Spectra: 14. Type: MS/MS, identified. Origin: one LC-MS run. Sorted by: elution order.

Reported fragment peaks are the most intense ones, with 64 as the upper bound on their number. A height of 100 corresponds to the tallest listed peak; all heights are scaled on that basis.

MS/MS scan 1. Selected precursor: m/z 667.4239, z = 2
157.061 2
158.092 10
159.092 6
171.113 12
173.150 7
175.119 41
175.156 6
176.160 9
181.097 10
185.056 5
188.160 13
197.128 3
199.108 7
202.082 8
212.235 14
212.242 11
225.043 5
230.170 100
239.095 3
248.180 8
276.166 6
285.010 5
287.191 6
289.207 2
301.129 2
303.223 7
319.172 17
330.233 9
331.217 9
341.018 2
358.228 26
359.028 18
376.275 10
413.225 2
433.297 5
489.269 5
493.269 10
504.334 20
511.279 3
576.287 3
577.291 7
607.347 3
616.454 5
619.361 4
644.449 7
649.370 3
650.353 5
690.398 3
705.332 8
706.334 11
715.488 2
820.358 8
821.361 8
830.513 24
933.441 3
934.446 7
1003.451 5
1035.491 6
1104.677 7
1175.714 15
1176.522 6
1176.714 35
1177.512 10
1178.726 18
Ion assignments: 376.28 (y1), 433.30 (y2), 504.33 (y3), 619.36 (y4), 690.40 (y5), 287.19 (b1), 644.45 (b2), 715.49 (b3), 830.51 (b4), 616.45 (a2), 230.17 (intact tag)
Peptide candidates:
#1 (+229.16)-GK(+229.16)ADAGK(+229.16) 90%
From protein: Non-histone chromosomal protein HMG-17 (Hmgn2, P09602)
Protein positions: 58-64
Neutral mass: 1332.833 Da
Order taken from the database: none

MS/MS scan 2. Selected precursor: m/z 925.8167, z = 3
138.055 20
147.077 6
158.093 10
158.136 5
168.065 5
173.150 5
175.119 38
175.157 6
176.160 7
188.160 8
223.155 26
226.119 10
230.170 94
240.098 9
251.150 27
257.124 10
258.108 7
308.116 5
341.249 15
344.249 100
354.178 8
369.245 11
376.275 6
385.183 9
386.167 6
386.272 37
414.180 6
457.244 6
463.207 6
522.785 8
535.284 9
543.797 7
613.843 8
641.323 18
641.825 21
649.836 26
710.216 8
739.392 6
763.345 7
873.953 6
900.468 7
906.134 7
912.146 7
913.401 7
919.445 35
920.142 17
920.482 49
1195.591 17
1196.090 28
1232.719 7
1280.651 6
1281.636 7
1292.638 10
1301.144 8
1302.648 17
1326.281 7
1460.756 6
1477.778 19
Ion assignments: 175.12 (y1), 463.21 (y4), 919.45 (y8), 1477.78 (y11), 739.39 (y11^2), 1195.59 (y19^2), 386.27 (b1), 543.80 (b7^2), 649.84 (b9^2), 158.09 (y1-NH3), 1460.76 (y11-NH3), 535.28 (b7-NH3^2), 1280.65 (b9-H2O), 1281.64 (b9-NH3), 641.32 (b9-NH3^2), 920.48 (b12-NH3^2), 920.14 (precursor-NH3^3), 414.18 (internal-PMGQ), 457.24 (internal-PPVY), 230.17 (intact tag), 641.83 (b9-NH3^2 M+1), 1196.09 (y19^2 M+1)
Peptide candidates:
#1 (+229.16)-RPMGQMRPDNSK(+229.16)PPVYGAC(+57.02)R 90%
From protein: Fumarylacetoacetase (Fah, P35505)
Protein positions: 175-194
Neutral mass: 2774.428 Da
Order taken from the database: P2-R7, P8-D9, N10-K12, P13-Y16, G17-C19

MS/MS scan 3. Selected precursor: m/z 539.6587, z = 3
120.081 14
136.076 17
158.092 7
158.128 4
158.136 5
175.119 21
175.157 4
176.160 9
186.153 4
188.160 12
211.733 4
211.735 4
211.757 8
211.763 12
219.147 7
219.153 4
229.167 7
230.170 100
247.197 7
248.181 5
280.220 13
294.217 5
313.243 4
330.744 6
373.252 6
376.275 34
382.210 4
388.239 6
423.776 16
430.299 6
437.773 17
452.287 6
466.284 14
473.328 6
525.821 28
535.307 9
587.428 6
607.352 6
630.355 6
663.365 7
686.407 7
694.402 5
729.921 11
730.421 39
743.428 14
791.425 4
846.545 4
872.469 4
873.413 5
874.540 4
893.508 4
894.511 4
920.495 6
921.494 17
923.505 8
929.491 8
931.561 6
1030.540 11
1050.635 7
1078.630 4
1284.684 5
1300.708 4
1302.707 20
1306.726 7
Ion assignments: 376.28 (y1), 686.41 (y3), 743.43 (y4), 872.47 (y5), 929.49 (y6), 1030.54 (y7), 587.43 (b1), 294.22 (b1^2), 373.25 (b3^2), 874.54 (b4), 437.77 (b4^2), 931.56 (b5), 466.28 (b5^2), 1078.63 (b6), 846.55 (a4), 1050.64 (a6), 120.08 (Imm-F), 136.08 (Imm-Y), 230.17 (intact tag)
Peptide candidates:
#1 (+229.16)-K(+229.16)TGEGFYK(+229.16) 99%
From protein: Hydroxyacyl-coenzyme A dehydrogenase, mitochondrial (Hadh, Q61425)
Protein positions: 305-312
Neutral mass: 1615.954 Da
Order taken from the database: none

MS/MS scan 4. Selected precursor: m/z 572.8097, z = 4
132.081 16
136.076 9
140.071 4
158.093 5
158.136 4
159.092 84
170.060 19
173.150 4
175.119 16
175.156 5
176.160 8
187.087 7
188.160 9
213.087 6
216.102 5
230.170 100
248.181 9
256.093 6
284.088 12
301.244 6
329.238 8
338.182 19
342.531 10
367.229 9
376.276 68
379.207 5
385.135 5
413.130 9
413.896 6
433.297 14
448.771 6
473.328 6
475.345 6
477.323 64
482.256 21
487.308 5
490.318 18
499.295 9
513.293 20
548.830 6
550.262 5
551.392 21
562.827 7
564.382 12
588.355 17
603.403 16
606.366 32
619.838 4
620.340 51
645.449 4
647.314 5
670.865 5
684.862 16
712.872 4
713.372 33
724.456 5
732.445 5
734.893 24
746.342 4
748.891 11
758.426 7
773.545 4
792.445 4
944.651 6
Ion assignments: 376.28 (y1), 477.32 (y2), 606.37 (y3), 792.45 (y4), 367.23 (b1), 482.26 (b2), 448.77 (b4^2), 513.29 (b5^2), 342.53 (b5^3), 562.83 (b6^2), 620.34 (b7^2), 413.90 (b7^3), 684.86 (b8^2), 713.37 (b9^2), 748.89 (b10^2), 588.36 (y3-H2O), 487.31 (internal-K(+229.16)E), 159.09 (Imm-W), 230.17 (intact tag)
Peptide candidates:
#1 (+229.16)-HDGK(+229.16)EVDEGAWETK(+229.16) 99%
From protein: Protein LYRIC (Mtdh, Q80WJ7)
Protein positions: 181-194
Neutral mass: 2287.210 Da
Order taken from the database: G3-K4

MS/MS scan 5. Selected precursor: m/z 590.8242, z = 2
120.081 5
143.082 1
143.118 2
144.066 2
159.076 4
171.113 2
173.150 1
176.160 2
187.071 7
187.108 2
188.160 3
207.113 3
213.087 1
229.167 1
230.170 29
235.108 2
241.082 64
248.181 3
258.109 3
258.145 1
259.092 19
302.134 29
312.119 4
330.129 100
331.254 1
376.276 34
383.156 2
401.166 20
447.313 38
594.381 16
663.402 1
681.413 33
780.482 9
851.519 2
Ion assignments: 376.28 (y1), 447.31 (y2), 594.38 (y3), 681.41 (y4), 780.48 (y5), 851.52 (y6), 144.07 (b1), 259.09 (b2), 330.13 (b3), 401.17 (b4), 663.40 (y4-H2O), 241.08 (b2-H2O), 312.12 (b3-H2O), 383.16 (b4-H2O), 302.13 (a3), 143.08 (internal-AA), 143.12 (internal-AV-CO), 159.08 (internal-DA-CO), 171.11 (internal-AV), 187.07 (internal-DA), 187.11 (internal-VS), 207.11 (internal-SF-CO), 235.11 (internal-SF), 258.11 (internal-DAA), 258.15 (internal-AVS), 120.08 (Imm-F), 230.17 (intact tag)
Peptide candidates:
#1 (+42.01)-TDAAVSFAK(+229.16) 99%
From protein: ADP/ATP translocase 2 (Slc25a5, P51881)
Protein positions: 2-10
Neutral mass: 1179.634 Da
Order taken from the database: none

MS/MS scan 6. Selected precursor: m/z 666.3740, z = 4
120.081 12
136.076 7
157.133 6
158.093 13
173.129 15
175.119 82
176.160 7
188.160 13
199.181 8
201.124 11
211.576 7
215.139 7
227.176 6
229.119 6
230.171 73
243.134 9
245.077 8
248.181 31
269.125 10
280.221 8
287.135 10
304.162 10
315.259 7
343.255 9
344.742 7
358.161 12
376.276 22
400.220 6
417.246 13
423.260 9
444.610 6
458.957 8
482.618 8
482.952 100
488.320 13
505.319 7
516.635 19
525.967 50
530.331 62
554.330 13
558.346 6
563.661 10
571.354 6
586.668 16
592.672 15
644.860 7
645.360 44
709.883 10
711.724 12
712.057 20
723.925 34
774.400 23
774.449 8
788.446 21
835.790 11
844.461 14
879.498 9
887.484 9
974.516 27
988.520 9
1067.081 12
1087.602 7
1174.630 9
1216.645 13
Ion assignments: 175.12 (y1), 304.16 (y2), 417.25 (y3), 530.33 (y4), 645.36 (y5), 774.40 (y6), 887.48 (y7), 974.52 (y8), 1087.60 (y9), 1216.65 (y10), 423.26 (b3^2), 444.61 (b5^3), 723.93 (b6^2), 482.95 (b6^3), 788.45 (b7^2), 525.97 (b7^3), 563.66 (b8^3), 592.67 (b9^3), 1067.08 (b12^2), 711.72 (b12^3), 158.09 (y1-NH3), 287.14 (y2-NH3), 400.22 (y3-NH3), 879.50 (b9-H2O^2), 173.13 (internal-IS-CO), 199.18 (internal-LI-CO), 201.12 (internal-IS), 215.14 (internal-EI-CO), 227.18 (internal-LI), 229.12 (internal-DL), 243.13 (internal-EI), 245.08 (internal-ED), 358.16 (internal-DEI), 230.17 (intact tag), 712.06 (b12^3 M+1)
Peptide candidates:
#1 (+229.16)-K(+229.16)EEK(+229.16)EDEISLEDLIER 99%
From protein: Zinc finger CCCH domain-containing protein 15 (Zc3h15, Q3TIV5)
Protein positions: 223-238
Neutral mass: 2661.467 Da
Order taken from the database: K1-E3, K4-E5

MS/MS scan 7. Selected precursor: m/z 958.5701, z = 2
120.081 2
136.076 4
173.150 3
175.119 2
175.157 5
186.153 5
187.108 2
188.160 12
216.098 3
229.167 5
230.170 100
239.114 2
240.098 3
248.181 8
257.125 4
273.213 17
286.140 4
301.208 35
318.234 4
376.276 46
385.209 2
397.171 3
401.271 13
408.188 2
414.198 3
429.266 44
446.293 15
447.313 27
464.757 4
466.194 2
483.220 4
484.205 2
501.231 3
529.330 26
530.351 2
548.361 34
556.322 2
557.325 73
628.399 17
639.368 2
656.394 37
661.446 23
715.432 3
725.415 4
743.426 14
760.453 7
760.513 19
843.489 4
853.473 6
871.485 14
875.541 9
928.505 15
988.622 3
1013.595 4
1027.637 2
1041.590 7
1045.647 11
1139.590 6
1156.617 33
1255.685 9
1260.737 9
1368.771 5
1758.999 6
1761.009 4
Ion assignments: 376.28 (y1), 447.31 (y2), 548.36 (y3), 661.45 (y4), 760.51 (y5), 875.54 (y6), 988.62 (y7), 1045.65 (y8), 1260.74 (y10), 301.21 (b1), 429.27 (b2), 557.33 (b3), 656.39 (b4), 743.43 (b5), 871.49 (b6), 928.51 (b7), 1041.59 (b8), 1156.62 (b9), 1255.69 (b10), 1368.77 (b11), 530.35 (y3-H2O), 1027.64 (y8-H2O), 639.37 (b4-NH3), 725.42 (b5-H2O), 853.47 (b6-H2O), 1139.59 (b9-NH3), 273.21 (a1), 401.27 (a2), 529.33 (a3), 628.40 (a4), 715.43 (a5), 843.49 (a6), 1013.60 (a8), 187.11 (internal-VS), 216.10 (internal-SQ), 257.13 (internal-QQ), 286.14 (internal-GLD), 385.21 (internal-GLDV), 414.20 (internal-QGLD), 230.17 (intact tag)
Peptide candidates:
#1 (+229.16)-AQQVSQGLDVLTAK(+229.16) 90%
From protein: Vinculin (Vcl, Q64727)
Protein positions: 353-366
Neutral mass: 1915.126 Da
Order taken from the database: none

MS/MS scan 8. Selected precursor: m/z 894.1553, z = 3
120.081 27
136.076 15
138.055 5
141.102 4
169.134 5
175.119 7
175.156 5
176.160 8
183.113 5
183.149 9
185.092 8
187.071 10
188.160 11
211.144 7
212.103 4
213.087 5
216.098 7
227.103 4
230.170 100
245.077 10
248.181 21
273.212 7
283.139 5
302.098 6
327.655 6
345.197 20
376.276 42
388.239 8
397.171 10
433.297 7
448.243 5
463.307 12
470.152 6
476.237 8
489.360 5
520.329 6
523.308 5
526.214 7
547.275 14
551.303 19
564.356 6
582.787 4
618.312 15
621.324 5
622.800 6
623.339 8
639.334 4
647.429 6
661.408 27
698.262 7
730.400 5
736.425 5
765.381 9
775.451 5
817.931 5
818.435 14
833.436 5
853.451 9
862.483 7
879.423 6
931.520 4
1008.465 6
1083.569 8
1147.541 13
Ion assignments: 376.28 (y1), 463.31 (y2), 564.36 (y3), 661.41 (y4), 775.45 (y5), 862.48 (y6), 345.20 (b1), 476.24 (b2), 547.28 (b3), 618.31 (b4), 765.38 (b5), 879.42 (b6), 1008.47 (b7), 582.79 (b8^2), 817.93 (b12^2), 853.45 (b13^2), 1147.54 (b8-NH3), 622.80 (b9-NH3^2), 448.24 (a2), 120.08 (Imm-F), 230.17 (intact tag)
Peptide candidates:
#1 (+229.16)-DMAAFNERPIIFALSNPTSK(+229.16) 99%
From protein: NADP-dependent malic enzyme (Me1, P06801)
Protein positions: 393-412
Neutral mass: 2679.444 Da
Order taken from the database: P9-F12

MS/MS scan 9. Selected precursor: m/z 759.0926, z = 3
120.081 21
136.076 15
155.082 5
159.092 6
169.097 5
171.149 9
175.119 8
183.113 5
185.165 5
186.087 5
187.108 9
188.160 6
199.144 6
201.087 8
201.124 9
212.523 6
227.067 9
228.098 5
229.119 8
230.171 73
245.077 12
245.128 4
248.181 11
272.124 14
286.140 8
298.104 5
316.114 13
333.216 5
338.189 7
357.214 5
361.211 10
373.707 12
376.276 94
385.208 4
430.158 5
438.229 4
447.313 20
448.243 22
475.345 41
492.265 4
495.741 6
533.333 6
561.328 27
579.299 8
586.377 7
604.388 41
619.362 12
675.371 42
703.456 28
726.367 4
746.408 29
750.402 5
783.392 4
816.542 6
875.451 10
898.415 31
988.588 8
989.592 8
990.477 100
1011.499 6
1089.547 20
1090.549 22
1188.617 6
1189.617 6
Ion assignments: 376.28 (y1), 475.35 (y2), 604.39 (y3), 703.46 (y4), 816.54 (y5), 988.59 (y7), 361.21 (b1), 448.24 (b2), 561.33 (b3), 675.37 (b4), 746.41 (b5), 875.45 (b6), 990.48 (b7), 1089.55 (b8), 1188.62 (b9), 586.38 (y3-H2O), 333.22 (a1), 533.33 (a3), 171.15 (internal-VV-CO), 183.11 (internal-SI-H2O), 186.09 (internal-NA), 199.14 (internal-VV), 201.09 (internal-AE), 201.12 (internal-SI), 227.07 (internal-ED-H2O), 229.12 (internal-DL), 245.08 (internal-ED), 272.12 (internal-VGD), 286.14 (internal-GDL), 298.10 (internal-AED-H2O), 316.11 (internal-AED), 385.21 (internal-VGDL), 430.16 (internal-NAED), 230.17 (intact tag), 989.59 (y7 M+1), 1090.55 (b8 M+1), 1189.62 (b9 M+1)
Peptide candidates:
#1 (+229.16)-MSINAEDVVVGDLVEVK(+229.16) 99%
From protein: Sodium/potassium-transporting ATPase subunit alpha-1 (Atp1a1, Q8VDN2)
Protein positions: 178-194
Neutral mass: 2274.256 Da
Order taken from the database: G11-D12

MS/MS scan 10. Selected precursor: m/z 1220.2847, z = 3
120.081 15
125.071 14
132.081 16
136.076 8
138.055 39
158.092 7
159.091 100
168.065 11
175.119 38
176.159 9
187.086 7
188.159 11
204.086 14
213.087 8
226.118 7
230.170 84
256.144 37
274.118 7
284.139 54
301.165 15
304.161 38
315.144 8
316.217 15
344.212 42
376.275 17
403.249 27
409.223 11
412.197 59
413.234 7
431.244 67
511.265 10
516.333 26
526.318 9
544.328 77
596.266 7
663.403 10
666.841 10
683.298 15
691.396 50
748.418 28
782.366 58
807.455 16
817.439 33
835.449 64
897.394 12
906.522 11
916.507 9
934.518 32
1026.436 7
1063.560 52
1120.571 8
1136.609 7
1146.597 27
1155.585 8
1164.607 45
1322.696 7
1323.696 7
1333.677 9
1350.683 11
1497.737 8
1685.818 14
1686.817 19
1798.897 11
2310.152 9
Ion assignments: 175.12 (y1), 304.16 (y2), 596.27 (y4), 683.30 (y5), 782.37 (y6), 897.39 (y7), 1026.44 (y8), 1497.74 (y11), 1685.82 (y13), 1798.90 (y14), 344.21 (b1), 431.24 (b2), 544.33 (b3), 691.40 (b4), 748.42 (b5), 835.45 (b6), 934.52 (b7), 1063.56 (b8), 1164.61 (b9), 1350.68 (b10), 158.09 (y1-NH3), 413.23 (b2-H2O), 526.32 (b3-H2O), 817.44 (b6-H2O), 916.51 (b7-H2O), 1146.60 (b9-H2O), 316.22 (a1), 403.25 (a2), 516.33 (a3), 663.40 (a4), 807.46 (a6), 906.52 (a7), 1136.61 (a9), 1322.70 (a10), 256.14 (internal-WP-CO), 284.14 (internal-WP), 315.14 (internal-WQ), 412.20 (internal-PWQ), 511.27 (internal-PWQV), 120.08 (Imm-F), 136.08 (Imm-Y), 159.09 (Imm-W), 230.17 (intact tag), 1323.70 (a10 M+1), 1686.82 (y13 M+1)
Peptide candidates:
#1 (+229.16)-NSLFGSVETWPWQVLSTGGK(+229.16)EDVSYEER 99%
From protein: Heme-binding protein 1 (Hebp1, Q9R257)
Protein positions: 7-34
Neutral mass: 3657.832 Da
Order taken from the database: P11-V14, S16-T17, G18-K20, Y25-E26

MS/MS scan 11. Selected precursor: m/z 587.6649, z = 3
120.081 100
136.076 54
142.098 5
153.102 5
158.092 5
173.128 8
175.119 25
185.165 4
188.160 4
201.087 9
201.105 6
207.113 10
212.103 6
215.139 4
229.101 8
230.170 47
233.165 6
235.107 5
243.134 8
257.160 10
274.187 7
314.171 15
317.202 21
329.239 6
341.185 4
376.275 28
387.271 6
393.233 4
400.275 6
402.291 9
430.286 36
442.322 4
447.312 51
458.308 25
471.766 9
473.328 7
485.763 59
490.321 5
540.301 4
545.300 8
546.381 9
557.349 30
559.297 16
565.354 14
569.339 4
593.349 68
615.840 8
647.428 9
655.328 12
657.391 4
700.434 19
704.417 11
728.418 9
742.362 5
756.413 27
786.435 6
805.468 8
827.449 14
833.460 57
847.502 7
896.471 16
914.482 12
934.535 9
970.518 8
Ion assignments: 175.12 (y1), 274.19 (y2), 387.27 (y3), 458.31 (y4), 700.43 (y6), 847.50 (y7), 934.54 (y8), 317.20 (b1), 430.29 (b2), 593.35 (b3), 756.41 (b4), 827.45 (b5), 914.48 (b6), 158.09 (y1-NH3), 257.16 (y2-NH3), 569.34 (y5-H2O), 896.47 (b6-H2O), 402.29 (a2), 565.35 (a3), 728.42 (a4), 201.09 (internal-EA), 207.11 (internal-YA-CO), 215.14 (internal-LE-CO), 235.11 (internal-YA), 243.13 (internal-LE), 314.17 (internal-LEA), 120.08 (Imm-F), 136.08 (Imm-Y), 230.17 (intact tag)
Peptide candidates:
#1 (+229.16)-SLYYASFLEALVR 99%
Neutral mass: 1759.973 Da
Order taken from the database: L8-E9
Probable second peptide in the scan: (+229.16)-VLDFEHFLPMLQTVAK(+229.16) (4+), giving 376.28 (y1), 442.32 (b2), 447.31 (y2), 546.38 (y3), 557.35 (b3), 647.43 (y4), 704.42 (b4), 833.46 (b5), 970.52 (b6)

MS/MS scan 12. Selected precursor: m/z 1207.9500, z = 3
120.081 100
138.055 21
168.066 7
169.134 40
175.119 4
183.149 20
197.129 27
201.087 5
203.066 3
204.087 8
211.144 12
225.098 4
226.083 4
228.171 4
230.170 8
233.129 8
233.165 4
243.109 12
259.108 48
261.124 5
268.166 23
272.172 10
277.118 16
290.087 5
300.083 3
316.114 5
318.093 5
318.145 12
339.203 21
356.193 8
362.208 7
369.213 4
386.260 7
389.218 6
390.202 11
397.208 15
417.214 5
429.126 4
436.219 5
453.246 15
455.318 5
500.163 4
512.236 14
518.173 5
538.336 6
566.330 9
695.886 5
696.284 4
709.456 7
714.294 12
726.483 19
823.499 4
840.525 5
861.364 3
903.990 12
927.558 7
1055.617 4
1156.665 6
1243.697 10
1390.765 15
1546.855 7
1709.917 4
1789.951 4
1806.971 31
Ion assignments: 175.12 (y1), 272.17 (y2), 726.48 (y4), 840.53 (y5), 927.56 (y6), 1055.62 (y7), 1156.67 (y8), 1243.70 (y9), 1390.77 (y10), 695.89 (y10^2), 1546.86 (y12), 1709.92 (y13), 1806.97 (y14), 903.99 (y14^2), 277.12 (b2), 390.20 (b3), 709.46 (y4-NH3), 823.50 (y5-NH3), 1789.95 (y14-NH3), 259.11 (b2-H2O), 362.21 (a3), 169.13 (internal-PV-CO), 183.15 (internal-IP-CO), 197.13 (internal-PV), 201.09 (internal-AE), 203.07 (internal-DS), 211.14 (internal-IP), 233.13 (internal-PY-CO), 243.11 (internal-QN), 261.12 (internal-PY), 268.17 (internal-PVA), 300.08 (internal-DSD-H2O), 316.11 (internal-AED), 318.09 (internal-DSD), 318.15 (internal-PYG), 339.20 (internal-PIQ), 356.19 (internal-IQN), 397.21 (internal-PVAE), 417.21 (internal-PYGV), 453.25 (internal-PIQN), 455.32 (internal-PK(+229.16)), 512.24 (internal-PVAED), 566.33 (internal-PIQNL), 120.08 (Imm-F), 230.17 (intact tag)
Peptide candidates:
#1 (+42.01)-SFIPVAEDSDFPIQNLPYGVFSTQSNPK(+229.16)PR 90%
From protein: Fumarylacetoacetase (Fah, P35505)
Protein positions: 2-31
Neutral mass: 3620.828 Da
Order taken from the database: S1-F2, P4-L16, G19-V20, P27-K28

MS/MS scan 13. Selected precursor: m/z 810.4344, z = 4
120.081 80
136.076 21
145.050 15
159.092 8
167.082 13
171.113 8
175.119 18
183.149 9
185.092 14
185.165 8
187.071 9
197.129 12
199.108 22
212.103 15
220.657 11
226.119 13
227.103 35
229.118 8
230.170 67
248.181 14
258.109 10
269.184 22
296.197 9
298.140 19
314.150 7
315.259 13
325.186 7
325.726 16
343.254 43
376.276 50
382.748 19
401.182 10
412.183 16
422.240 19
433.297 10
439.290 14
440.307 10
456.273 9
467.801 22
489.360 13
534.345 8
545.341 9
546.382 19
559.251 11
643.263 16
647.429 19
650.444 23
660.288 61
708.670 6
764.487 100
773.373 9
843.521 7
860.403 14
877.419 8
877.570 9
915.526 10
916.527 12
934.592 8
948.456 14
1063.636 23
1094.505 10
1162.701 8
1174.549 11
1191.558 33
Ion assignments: 175.12 (y1), 660.29 (y5), 773.37 (y6), 860.40 (y7), 1094.51 (y9), 1191.56 (y10), 343.25 (b1), 440.31 (b2), 650.44 (b4), 764.49 (b5), 877.57 (b6), 934.59 (b7), 1063.64 (b8), 1162.70 (b9), 643.26 (y5-NH3), 315.26 (a1), 167.08 (internal-PS-H2O), 171.11 (internal-IG), 185.09 (internal-PS), 187.07 (internal-GE), 199.11 (internal-PE-CO), 212.10 (internal-PN), 227.10 (internal-PE), 229.12 (internal-EV), 298.14 (internal-PEA), 325.19 (internal-PLN), 412.18 (internal-PEAN), 422.24 (internal-PPLN), 559.25 (internal-PEANF), 120.08 (Imm-F), 230.17 (intact tag)
Peptide candidates:
#1 (+229.16)-LPPLNIGEVLTLPEANFPSFSLPNC(+57.02)NR 99%
From protein: Histidine-rich glycoprotein (Hrg, Q9ESB3)
Protein positions: 461-487
Neutral mass: 3237.708 Da
Order taken from the database: P3-L4, L10-F17, S19-F20, P23-N26

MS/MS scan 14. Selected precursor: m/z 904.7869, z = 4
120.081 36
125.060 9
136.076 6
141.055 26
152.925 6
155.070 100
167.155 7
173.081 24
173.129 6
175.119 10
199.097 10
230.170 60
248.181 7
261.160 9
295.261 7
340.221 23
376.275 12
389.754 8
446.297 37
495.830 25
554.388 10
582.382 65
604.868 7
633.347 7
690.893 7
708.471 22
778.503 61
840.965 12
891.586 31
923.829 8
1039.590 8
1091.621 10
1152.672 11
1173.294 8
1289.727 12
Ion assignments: 175.12 (y1), 1039.59 (y6), 1152.67 (y7), 1289.73 (y8), 840.97 (y11^2), 1091.62 (y16^2), 582.38 (b4), 778.50 (b6), 891.59 (b7), 554.39 (a4), 120.08 (Imm-F), 136.08 (Imm-Y), 230.17 (intact tag)
Peptide candidates:
#1 (+229.16)-VGPVPVLVMSLLFIAAVFMLHIWGK(+229.16)YTR 90%
From protein: Protein transport protein Sec61 subunit beta (Sec61b, Q9CQS8)
Protein positions: 68-95
Neutral mass: 3615.118 Da
Order taken from the database: V1-V4, P5-V6, V8-L12, F13-V17, F18-L20, W23-T27

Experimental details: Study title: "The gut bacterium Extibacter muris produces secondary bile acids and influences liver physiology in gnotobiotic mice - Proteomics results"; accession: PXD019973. Sampled organism(s): Mus musculus. The peptides come from proteins digested with trypsin. Which instrument? Q Exactive HF.